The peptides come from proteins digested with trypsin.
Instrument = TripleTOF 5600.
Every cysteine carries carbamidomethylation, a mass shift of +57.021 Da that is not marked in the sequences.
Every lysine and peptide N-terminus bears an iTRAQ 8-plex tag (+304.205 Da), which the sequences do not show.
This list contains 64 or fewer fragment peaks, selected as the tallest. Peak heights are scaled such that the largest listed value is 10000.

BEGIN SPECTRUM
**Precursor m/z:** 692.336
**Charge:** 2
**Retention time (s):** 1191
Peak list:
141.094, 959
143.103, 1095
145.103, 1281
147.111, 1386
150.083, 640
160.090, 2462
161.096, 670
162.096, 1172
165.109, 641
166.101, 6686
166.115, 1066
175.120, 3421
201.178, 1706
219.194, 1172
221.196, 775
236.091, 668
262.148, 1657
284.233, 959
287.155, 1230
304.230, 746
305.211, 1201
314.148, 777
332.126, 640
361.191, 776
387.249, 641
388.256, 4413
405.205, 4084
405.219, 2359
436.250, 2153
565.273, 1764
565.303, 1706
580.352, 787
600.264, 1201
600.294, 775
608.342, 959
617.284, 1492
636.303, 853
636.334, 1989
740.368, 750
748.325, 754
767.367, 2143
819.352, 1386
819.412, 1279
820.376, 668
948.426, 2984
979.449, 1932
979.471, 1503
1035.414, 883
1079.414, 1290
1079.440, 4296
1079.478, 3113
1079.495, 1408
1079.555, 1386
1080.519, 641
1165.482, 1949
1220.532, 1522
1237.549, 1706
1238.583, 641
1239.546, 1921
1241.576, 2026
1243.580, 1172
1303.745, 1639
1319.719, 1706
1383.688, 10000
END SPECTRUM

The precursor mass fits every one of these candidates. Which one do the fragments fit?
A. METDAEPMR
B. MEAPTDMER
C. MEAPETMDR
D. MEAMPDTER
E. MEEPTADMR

Answer: D
Matched b and y fragment ions: 5 for A, 8 for B, 7 for C, 12 for D and 5 for E.

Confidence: 90%
Peaks accounted for: {"175.120": "y1", "305.211": "whole tag", "332.126": "internal EAM", "405.205": "y3", "436.250": "b1", "565.303": "b2", "600.264": "y5-NH3", "608.342": "a3", "617.284": "y5", "636.334": "b3", "748.325": "y6", "767.367": "b4", "819.352": "y7", "948.426": "y8", "979.449": "b6", "1080.519": "b7"}